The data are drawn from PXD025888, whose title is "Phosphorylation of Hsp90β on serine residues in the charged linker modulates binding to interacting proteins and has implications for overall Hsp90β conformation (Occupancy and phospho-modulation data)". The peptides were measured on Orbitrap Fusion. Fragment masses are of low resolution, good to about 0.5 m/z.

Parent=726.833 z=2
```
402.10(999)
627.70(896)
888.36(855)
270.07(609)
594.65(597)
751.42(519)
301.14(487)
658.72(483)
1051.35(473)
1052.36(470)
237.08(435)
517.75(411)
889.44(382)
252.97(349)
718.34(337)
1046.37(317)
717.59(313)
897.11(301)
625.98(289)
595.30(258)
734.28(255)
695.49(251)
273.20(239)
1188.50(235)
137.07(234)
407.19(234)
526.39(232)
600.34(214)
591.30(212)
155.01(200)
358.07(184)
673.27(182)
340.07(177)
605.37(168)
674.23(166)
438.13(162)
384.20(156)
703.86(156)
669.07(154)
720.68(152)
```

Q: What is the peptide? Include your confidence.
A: TYHYHC[+57.0215]ALHDK[+8.0142] [0.99]

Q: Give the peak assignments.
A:
* 402.10 = b3
* 888.36 = y7
* 270.07 = y2
* 594.65 = y9^2
* 751.42 = y6
* 1051.35 = y8
* 237.08 = a2
* 889.44 = y7 13C
* 1046.37 = b8
* 717.59 = parent-H2O^2
* 734.28 = y6-NH3
* 1188.50 = y9
* 137.07 = y1-H2O
* 407.19 = y3
* 526.39 = y8^2
* 591.30 = y5
* 155.01 = y1
* 384.20 = b3-H2O

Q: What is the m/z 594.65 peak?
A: The peak at m/z 594.65 is y9^2: the last 9 residues (HYHCALHDK), charge 2+.

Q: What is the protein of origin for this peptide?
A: PHD finger protein 6 (PHF6, Q8IWS0), residues 102 to 112.